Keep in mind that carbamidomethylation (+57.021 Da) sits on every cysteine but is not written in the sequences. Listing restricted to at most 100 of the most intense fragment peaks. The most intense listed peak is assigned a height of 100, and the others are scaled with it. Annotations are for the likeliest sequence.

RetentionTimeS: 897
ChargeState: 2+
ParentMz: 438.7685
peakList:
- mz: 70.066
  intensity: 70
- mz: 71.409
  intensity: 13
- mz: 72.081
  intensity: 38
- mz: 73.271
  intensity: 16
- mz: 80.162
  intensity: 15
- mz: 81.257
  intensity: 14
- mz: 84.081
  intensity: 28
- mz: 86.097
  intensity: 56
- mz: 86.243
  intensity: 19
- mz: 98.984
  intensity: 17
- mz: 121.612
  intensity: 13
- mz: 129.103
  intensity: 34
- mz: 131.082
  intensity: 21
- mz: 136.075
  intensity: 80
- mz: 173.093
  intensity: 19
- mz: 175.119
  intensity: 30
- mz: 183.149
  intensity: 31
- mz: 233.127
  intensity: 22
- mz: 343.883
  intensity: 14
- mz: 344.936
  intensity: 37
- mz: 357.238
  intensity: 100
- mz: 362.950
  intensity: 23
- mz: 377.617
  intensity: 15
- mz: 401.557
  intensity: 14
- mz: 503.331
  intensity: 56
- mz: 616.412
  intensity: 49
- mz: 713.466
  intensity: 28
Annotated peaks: y1 175.119 | y4 503.331 | y5 616.412 | y6 713.466 | y6 2+ 357.238 | a2 233.127 | imm P 70.066 | imm V 72.081 | imm K-NH3 84.081 | imm L/I 86.097 | imm Y 136.075
Candidates:
1. YPLKVTR (95%)
Elemental formula: C41H69N11O10 | Share of listed intensity explained: 64% | Bonds covered: 4 of 6 | Protein's organism: Aspergillus brasiliensis | Measured neutral mass: 875.522 Da | Order taken from the database: K4-T6

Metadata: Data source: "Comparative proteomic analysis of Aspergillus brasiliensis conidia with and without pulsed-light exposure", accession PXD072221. Material from Aspergillus brasiliensis CBS 101740 was analysed. Digested with trypsin. Data were collected on Q Exactive HF.